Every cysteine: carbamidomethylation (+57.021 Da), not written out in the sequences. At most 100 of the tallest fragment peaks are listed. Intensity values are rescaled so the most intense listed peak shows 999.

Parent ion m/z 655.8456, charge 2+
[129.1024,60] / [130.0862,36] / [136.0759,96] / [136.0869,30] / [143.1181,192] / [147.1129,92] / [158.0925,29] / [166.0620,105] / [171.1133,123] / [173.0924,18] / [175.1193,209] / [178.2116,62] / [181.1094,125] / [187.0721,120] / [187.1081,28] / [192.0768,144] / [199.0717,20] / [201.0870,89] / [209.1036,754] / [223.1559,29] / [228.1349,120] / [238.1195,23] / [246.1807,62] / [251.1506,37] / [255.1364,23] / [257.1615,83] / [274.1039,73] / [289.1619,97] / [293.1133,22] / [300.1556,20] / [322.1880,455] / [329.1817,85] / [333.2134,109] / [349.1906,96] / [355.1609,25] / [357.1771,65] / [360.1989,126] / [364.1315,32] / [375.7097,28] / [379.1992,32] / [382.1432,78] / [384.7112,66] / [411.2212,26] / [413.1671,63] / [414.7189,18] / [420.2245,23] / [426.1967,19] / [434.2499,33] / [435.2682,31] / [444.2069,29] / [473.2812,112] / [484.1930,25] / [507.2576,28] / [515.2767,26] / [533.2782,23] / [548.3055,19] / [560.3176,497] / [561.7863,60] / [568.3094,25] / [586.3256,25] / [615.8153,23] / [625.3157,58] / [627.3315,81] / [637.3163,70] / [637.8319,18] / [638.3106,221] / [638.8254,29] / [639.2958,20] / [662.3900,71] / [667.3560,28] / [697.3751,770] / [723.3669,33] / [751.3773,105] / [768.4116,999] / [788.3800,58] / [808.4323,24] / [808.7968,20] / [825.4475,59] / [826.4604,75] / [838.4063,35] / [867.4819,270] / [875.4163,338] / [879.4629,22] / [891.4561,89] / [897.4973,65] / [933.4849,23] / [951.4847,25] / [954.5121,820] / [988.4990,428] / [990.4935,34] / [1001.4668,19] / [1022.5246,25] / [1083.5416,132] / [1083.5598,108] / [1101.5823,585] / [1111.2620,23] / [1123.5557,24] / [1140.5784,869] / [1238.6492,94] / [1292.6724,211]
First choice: GLGESVAHSLAGGR
Reliability: secure
Formula: C54H91N19O19 | Mass error: +2.1 ppm | Cleavages seen: 12 of 13 | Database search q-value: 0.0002 | Residues the ladder does not order: none
Fragment matches:
ion	m/z
a2+	143.1181
y1-NH3+	158.0925
b2+	171.1133
y1+	175.1193
internal AH-CO	181.1094
internal GE	187.0721
internal SV	187.1081
internal AH	209.1036
b3+	228.1349
internal GES	274.1039
y3+	289.1619
internal LGE	300.1556
a4+	329.1817
y7++	349.1906
b4+	357.1771
y4+	360.1989
y8-H2O++	375.7097
y8++	384.7112
b5-H2O+	426.1967
y9++	434.2499
b5+	444.2069
y5+	473.2812
y11-H2O++	533.2782
y6+	560.3176
y12-H2O++	561.7863
y13++	627.3315
y7+	697.3751
b8+	751.3773
y8+	768.4116
b9+	838.4063
y9+	867.4819
b10-H2O+	933.4849
b10+	951.4847
y10+	954.5121
b11+	1022.5246
y11+	1083.5598
y12-NH3+	1123.5557
y12+	1140.5784

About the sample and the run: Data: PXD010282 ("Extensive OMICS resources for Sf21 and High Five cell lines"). The study's record names Spodoptera frugiperda and Trichoplusia ni. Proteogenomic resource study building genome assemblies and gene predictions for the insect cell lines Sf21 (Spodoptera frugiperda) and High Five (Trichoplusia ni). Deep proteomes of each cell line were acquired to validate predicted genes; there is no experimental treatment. Conditions of this sample: strain: High Five; material: cells; extract: tryptic peptides, high pH reversed-phase prefractionated; method: MaxQuant Andromeda peak list, HCD FTMS. Enzymatic digestion was performed using trypsin. Fragment m/z values are singly charged equivalents where a charge could be assigned, and as recorded otherwise.